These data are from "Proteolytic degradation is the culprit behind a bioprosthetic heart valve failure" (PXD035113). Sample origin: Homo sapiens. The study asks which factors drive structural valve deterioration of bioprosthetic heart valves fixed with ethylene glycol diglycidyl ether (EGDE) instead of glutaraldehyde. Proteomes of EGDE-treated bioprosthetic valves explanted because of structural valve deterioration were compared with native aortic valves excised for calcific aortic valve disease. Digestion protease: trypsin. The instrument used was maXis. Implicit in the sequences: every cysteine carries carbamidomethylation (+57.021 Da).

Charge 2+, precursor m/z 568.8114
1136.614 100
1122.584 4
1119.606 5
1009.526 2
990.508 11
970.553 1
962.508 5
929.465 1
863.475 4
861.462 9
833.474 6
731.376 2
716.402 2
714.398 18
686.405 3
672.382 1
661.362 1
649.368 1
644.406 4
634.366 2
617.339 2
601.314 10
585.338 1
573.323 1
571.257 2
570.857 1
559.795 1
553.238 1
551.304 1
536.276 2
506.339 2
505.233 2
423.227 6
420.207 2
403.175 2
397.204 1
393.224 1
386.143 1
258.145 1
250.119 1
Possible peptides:
1. MRDVVLFEK (confidence 0.99)
Molecular formula: C51H85N13O14S
Calculated mass: 1135.6060 Da
Matched intensity: 75%
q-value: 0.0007
Ion assignments:
m/z 258.145: y2-H2O
m/z 403.175: b3
m/z 423.227: y3
m/z 601.314: b5
m/z 686.405: a6
m/z 714.398: b6
m/z 833.474: a7
m/z 861.462: b7
m/z 962.508: a8
m/z 990.508: b8
m/z 1136.614: p